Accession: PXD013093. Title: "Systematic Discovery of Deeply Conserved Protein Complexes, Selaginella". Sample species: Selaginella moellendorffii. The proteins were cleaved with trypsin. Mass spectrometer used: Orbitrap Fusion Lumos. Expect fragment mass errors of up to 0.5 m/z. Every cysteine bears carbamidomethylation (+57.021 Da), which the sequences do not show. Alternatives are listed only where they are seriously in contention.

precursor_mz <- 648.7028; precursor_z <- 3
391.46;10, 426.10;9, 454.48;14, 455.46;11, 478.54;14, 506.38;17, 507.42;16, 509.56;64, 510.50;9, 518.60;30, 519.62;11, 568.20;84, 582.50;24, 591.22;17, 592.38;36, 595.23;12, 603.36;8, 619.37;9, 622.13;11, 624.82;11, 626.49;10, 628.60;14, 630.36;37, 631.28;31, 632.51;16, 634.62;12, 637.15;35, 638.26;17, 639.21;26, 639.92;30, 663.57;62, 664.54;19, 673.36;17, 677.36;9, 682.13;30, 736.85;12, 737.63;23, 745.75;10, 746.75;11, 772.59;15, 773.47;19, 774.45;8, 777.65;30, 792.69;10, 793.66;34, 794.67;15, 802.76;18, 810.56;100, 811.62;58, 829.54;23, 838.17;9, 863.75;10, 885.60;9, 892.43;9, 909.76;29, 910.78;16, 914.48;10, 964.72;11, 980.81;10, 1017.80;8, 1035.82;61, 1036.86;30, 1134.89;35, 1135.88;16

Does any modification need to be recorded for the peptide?
No reportable modification.

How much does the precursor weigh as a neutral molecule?
1943.087 Da [(m/z − 1.00728) × 3].

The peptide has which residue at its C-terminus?
Lysine, K.

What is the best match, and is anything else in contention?
1. VGLALQPIATAVFANSPFK	firm

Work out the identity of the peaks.
810.56 [y7], 568.20 [b12++], 509.56 [b11-H2O++], 663.57 [y6], 1035.82 [b11], 811.62 [y7 iso1], 592.38 [y5], 1134.89 [b12], 518.60 [b11++], 1036.86 [b11 iso1], 777.65 [b16++], 682.13 [y13++], 909.76 [y8], 582.50 [b6], 664.54 [y6 iso1], 802.76 [y15++], 1135.88 [b12 iso1], 910.78 [y8 iso1], 478.54 [y4], 454.48 [b5], 964.72 [b10], 863.75 [b9], 792.69 [b8], 391.46 [y3], 980.81 [y9], 677.36 [b14++], 838.17 [y16++], 1017.80 [b11-H2O]

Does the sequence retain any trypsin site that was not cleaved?
None were missed.

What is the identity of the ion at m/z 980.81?
The ion y9 accounts for m/z 980.81: the last 9 residues (AVFANSPFK), charge 1+.